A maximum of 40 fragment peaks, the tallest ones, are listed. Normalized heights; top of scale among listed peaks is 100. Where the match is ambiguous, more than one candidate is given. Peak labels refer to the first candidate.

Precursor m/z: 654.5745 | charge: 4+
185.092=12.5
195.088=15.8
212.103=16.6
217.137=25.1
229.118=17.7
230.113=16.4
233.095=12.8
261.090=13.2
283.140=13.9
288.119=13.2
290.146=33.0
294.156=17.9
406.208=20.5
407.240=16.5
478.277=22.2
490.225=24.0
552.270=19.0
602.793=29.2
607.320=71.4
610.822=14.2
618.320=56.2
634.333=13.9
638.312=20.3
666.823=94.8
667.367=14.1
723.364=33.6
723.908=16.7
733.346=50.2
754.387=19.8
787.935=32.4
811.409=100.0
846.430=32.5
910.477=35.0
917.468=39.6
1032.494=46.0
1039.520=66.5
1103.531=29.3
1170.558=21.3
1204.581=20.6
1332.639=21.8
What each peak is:
ion	m/z
b(2)	195.088
internal GAT-H2O	212.103
internal VE	229.118
internal GAT	230.113
internal EM-CO	233.095
internal EM	261.090
internal TAD	288.119
y(2)	290.146
b(3)	294.156
b(8)++	406.208
b(4)	407.240
b(5)	478.277
y(4)	490.225
y(10)++	552.270
y(11)++	602.793
b(6)	607.320
y(5)	618.320
y(12)++	638.312
y(13)++	666.823
y(14)++	723.364
y(6)	733.346
b(7)	754.387
b(8)	811.409
y(7)	846.430
b(9)	910.477
y(8)	917.468
y(9)	1032.494
b(10)	1039.520
y(10)	1103.531
b(11)	1170.558
y(11)	1204.581
y(13)	1332.639
Likeliest peptide: HGVLAEFGVEMIGATADAIDKAEDR (0.99)
Formula: C112H179N31O39S | Calculated mass: 2614.2697 Da | Matched intensity: 88% | Protein match: Carbamoyl phosphate synthase large chain (carB, B6END0) | Position in protein: 105-129 | Organism: Aliivibrio salmonicida | Neutral mass: 2614.269 Da | Order not fixed by the main ion series: H1-G2, A22-E23, D24-R25

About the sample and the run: The sample originates from Aliivibrio salmonicida LFI1238. Sample details: strain: LFI1238; medium: minimal medium with 1% beta-chitin as sole carbon source; time: mid-exponential phase. The peptides come from proteins digested with trypsin. For these measurements the instrument was Q Exactive and fragmentation was done by HCD.